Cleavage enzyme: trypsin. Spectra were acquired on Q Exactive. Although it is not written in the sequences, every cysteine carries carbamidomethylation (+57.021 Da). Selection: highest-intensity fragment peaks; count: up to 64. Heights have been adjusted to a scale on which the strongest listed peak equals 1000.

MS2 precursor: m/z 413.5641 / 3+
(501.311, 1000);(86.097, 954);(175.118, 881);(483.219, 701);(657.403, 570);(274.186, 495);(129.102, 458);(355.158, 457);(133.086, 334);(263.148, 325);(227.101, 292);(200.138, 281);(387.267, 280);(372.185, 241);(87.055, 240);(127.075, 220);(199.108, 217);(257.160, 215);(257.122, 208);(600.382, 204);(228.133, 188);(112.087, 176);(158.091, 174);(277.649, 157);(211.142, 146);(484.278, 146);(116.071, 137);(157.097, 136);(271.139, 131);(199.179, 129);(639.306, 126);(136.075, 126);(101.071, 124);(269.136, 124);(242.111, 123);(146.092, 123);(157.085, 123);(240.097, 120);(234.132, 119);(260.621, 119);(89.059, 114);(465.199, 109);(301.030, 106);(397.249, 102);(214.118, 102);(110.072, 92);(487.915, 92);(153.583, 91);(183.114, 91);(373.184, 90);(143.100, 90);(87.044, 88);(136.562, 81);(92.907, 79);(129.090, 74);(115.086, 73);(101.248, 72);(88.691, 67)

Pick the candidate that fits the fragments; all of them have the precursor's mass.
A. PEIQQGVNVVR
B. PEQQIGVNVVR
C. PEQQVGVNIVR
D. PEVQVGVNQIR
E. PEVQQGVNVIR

Option C, PEQQVGVNIVR. Matched b and y ion counts: 3 for A, 5 for B, 10 for C, 2 for D and 7 for E.

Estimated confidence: 0.99
Peak annotations: imm(L/I) 86.097, imm(N) 87.055, imm(Q) 101.071, imm(R-17) 112.087, internal-VG-28 129.102, internal-VG 157.097, y1-17 158.091, y1 175.118, a2 199.108, internal-QV-28 200.138, internal-VN 214.118, b2 227.101, internal-QV 228.133, internal-QQ 257.122, y2-17 257.160, internal-GVN 271.139, y2 274.186, b3 355.158, y3 387.267, b4 483.219, y4 501.311, y5 600.382, b6 639.306, y6 657.403